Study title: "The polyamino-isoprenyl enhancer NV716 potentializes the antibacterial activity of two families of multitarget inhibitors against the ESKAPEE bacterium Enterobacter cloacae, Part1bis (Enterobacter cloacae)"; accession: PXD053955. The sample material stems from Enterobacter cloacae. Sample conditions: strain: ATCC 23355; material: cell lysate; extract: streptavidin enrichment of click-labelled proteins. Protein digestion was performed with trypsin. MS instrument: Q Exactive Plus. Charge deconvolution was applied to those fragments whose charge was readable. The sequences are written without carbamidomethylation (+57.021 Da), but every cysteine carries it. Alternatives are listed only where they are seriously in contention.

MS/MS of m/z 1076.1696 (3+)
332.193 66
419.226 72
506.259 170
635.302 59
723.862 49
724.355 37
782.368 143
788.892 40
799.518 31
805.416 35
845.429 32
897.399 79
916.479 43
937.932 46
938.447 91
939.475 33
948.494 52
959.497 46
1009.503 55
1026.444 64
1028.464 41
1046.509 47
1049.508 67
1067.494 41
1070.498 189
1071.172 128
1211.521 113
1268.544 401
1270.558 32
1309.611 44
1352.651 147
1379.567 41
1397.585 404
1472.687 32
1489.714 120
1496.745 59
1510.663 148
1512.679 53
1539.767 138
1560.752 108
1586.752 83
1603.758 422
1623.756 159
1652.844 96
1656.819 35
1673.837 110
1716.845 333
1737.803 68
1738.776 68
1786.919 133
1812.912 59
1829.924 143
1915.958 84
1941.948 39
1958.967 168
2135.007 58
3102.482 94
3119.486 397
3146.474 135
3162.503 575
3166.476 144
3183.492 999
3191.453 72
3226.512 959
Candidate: M(+15.99)RLEK(+43.01)EIETYHNLLEGGQEDFESSGAGK
Confidence in the match: high
Elemental formula: C136H212N38O51S; Monoisotopic mass: 3225.4884 Da; Cleavages seen: 15 of 27; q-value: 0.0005
Fragment assignments: 332.193 is y4, 419.226 is y5, 506.259 is y6, 635.302 is y7, 782.368 is y8, 897.399 is y9, 937.932 is y18(2+), 959.497 is b7, 1026.444 is y10, 1070.498 is precursor-NH3(3+), 1211.521 is y12, 1268.544 is y13, 1352.651 is b10, 1379.567 is y14-H2O, 1397.585 is y14, 1472.687 is b11-NH3, 1489.714 is b11, 1510.663 is y15, 1539.767 is b12-CH4SO, 1603.758 is b12, 1623.756 is y16, 1652.844 is b13-CH4SO, 1716.845 is b13, 1737.803 is y17, 1812.912 is b14-NH3, 1829.924 is b14, 1941.948 is b15-NH3, 1958.967 is b15, 3226.512 is precursor